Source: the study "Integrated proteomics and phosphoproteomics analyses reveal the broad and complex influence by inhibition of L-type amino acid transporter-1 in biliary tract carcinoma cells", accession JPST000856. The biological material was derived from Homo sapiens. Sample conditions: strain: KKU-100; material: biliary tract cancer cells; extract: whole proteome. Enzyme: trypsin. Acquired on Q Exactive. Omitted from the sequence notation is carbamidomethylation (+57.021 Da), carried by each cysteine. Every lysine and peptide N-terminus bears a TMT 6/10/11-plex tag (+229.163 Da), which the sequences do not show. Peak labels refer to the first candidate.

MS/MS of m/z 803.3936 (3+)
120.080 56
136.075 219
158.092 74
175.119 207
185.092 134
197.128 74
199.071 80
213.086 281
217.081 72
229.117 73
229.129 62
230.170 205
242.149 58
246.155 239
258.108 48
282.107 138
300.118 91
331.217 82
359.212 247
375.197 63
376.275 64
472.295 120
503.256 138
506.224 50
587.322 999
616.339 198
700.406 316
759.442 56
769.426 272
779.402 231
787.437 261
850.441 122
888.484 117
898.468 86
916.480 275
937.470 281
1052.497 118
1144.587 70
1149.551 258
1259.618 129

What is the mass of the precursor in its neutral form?
2407.159 Da, i.e. (m/z − 1.00728) × 3.

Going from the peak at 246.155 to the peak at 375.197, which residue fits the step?
For a gap of 129.042, the match is glutamate (E), with residue mass 129.043.

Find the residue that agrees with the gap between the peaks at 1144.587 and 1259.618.
Gap of 115.031 observed, consistent with residue mass 115.027 for aspartate (D).

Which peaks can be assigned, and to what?
  175.119 y1
  246.155 y2
  375.197 y3
  503.256 y4
  616.339 y5
  779.402 y6
  850.441 y7
  937.470 y8
  1052.497 y9
  1149.551 y10
  359.212 b1
  472.295 b2
  587.322 b3
  700.406 b4
  787.437 b5
  916.480 b6
  1144.587 b8
  1259.618 b9
  158.092 y1-NH3
  229.129 y2-NH3
  769.426 b5-H2O
  898.468 b6-H2O
  331.217 a1
  759.442 a5
  888.484 a6
  185.092 internal DP-CO
  199.071 internal SE-H2O
  213.086 internal DP
  217.081 internal SE
  229.117 internal LD
  242.149 internal LQ
  258.108 internal QE
  282.107 internal PDS-H2O
  300.118 internal PDS
  136.075 Y immonium
  230.170 cleaved tag

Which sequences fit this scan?
ELDLSELDDPDSAYLQEAR, 0.99

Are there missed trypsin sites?
No missed sites.

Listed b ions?
b1, b2, b3, b4, b5, b6, b8 and b9.

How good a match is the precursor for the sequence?
That is an error of -0.2 ppm, since the calculated m/z is 803.3937.